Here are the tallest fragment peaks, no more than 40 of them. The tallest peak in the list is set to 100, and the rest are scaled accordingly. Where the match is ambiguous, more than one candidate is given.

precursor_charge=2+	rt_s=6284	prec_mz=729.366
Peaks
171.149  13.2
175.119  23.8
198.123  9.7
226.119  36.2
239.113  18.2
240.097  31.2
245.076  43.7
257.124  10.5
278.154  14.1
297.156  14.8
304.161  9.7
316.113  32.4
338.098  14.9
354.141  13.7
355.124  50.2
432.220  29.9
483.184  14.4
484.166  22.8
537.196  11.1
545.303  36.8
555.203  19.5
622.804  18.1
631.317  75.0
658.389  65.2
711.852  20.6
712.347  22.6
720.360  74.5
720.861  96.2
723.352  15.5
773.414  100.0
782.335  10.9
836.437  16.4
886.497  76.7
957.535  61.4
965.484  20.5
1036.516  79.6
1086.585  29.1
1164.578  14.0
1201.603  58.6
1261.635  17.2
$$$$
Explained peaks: y(1) at 175.119, b(2)-H2O at 239.113, b(2)-NH3 at 240.097, int(DE) at 245.076, b(2) at 257.124, y(2) at 304.161, int(DEA) at 316.113, b(3)-H2O at 354.141, b(3)-NH3 at 355.124, y(3) at 432.220, b(4)-H2O at 483.184, b(4)-NH3 at 484.166, y(4) at 545.303, b(5)-NH3 at 555.203, y(5) at 658.389, p-H2O(2+) at 720.360, p-H2O(2+) iso1 at 720.861, y(6) at 773.414, b(7)-H2O at 782.335, y(7) at 886.497, y(8) at 957.535, y(9) at 1086.585, y(10) at 1201.603
Peptide matches:
* QQDEALDLLQER, 99%
Modifications: none | Chemical formula: C60H100N18O24 | Monoisotopic mass: 1456.7158 Da | Backbone bonds with an ion: 10 of 11 | Order taken from the database: none

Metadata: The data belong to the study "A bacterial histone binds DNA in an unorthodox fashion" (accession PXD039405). Sample conditions: organism: Bdellovibrio bacteriovorus; material: cells; extract: whole cell extract; method: Q Exactive, HCD, 120 min gradient. Proteins were proteolysed with trypsin. Fragmentation = HCD.